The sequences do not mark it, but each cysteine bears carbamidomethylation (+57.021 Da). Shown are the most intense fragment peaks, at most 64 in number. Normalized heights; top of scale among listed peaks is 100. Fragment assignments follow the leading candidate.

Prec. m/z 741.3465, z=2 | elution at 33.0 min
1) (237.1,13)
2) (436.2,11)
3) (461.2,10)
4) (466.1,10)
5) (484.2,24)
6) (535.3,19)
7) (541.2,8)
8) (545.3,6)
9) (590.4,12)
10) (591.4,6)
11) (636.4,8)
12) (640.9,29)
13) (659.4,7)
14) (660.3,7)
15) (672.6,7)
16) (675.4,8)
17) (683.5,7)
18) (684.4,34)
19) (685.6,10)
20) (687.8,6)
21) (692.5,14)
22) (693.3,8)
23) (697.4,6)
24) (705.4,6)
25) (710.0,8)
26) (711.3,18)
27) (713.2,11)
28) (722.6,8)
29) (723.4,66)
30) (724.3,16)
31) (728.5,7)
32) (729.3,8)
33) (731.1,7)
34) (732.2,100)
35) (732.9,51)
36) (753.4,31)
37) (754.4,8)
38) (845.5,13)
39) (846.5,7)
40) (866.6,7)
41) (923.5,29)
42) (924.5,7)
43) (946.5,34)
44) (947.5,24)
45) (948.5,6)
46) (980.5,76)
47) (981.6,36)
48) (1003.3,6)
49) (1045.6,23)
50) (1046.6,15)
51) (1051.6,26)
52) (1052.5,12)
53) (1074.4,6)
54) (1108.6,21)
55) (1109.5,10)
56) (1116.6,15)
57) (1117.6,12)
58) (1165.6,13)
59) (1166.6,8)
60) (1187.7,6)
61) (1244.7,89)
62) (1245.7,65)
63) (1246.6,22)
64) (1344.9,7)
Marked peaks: precursor-H2O++ 732.2, y_10 980.5, y_10 isotope 981.6, y_15++ 684.4, y_7 753.4, y_14++ 640.9, y_9 923.5, y_11 1051.6, b_7-H2O 484.2, y_12 1108.6, b_10-H2O 711.3, y_13 1165.6, y_6 590.4, y_11 isotope 1052.5, y_12 isotope 1109.5, y_5 461.2, b_10 729.3, b_8-H2O 541.2, y_7 isotope 754.4, y_15-H2O++ 675.4, y_13 isotope 1166.6, y_8 866.6, y_9 isotope 924.5, b_12-H2O 1003.3, y_6 isotope 591.4, b_13-H2O 1074.4
Match: GGSN[Deamidated]GGAGGLYEAATAK, probability 95%
Chemical formula: C61H96N18O25
Calculated mass: 1480.6794 Da
Precursor error: -0.6 ppm
Share of listed intensity explained: 46%
Cleavages seen: 11 of 16
Protein: RNA-polymerase II-associated protein 3-like C-terminal domain-containing protein (CHLRE_12g556100v5, A0A2K3D5T6)
Residues: 1359-1375
Organism: Chlamydomonas reinhardtii
Observed mass: 1480.678 Da

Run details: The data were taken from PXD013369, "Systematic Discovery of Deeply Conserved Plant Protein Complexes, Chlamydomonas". The sample was prepared from Chlamydomonas reinhardtii. Experimental condition: run type: fraction series; material: whole cells; fraction: 50. Cleaved with trypsin. Method used for fragmentation: CID. Fragment masses are of low resolution, good to about 0.5 m/z.